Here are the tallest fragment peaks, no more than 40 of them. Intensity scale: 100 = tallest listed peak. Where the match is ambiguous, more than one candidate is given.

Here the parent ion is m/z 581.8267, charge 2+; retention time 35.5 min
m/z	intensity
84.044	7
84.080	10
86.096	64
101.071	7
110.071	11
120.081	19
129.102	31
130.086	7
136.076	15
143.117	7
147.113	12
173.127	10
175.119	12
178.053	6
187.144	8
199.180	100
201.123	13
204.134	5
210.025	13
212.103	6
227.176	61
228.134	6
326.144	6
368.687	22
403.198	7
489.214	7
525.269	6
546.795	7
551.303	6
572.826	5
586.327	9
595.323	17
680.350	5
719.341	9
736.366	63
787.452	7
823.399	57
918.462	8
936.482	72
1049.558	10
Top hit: LLLSPNNYTK
Estimated confidence: 99%
Close rivals: none found
Modifications: none
Formula: C53H87N13O16
Calculated mass: 1161.6394 Da
Mass error: -0.5 ppm
Share of listed intensity explained: 78%
Bond coverage: 6 of 9
Precursor neutral mass: 1161.639 Da
Peak labels: immonium K-NH3 (84.080); immonium L/I (86.096); y1-H2O+ (129.102); y1-NH3+ (130.086); immonium Y (136.076); y1+ (147.113); LS-CO internal (173.127); a2+ (199.180); LS internal (201.123); PN internal (212.103); b2+ (227.176); y6++ (368.687); y7-H2O++ (403.198); PNNY internal (489.214); y4+ (525.269); precursor-H2O++ (572.826); y6-NH3+ (719.341); y6+ (736.366); y7+ (823.399); y8+ (936.482); y9+ (1049.558)

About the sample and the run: Sample origin: Mus musculus. The sample: material: keratinocytes; genotype: Cre-inducible TurboID-MAP3K1 transgenic. Digested with trypsin. The peptide ions were fragmented by HCD; the mass spectrometer was Orbitrap Eclipse.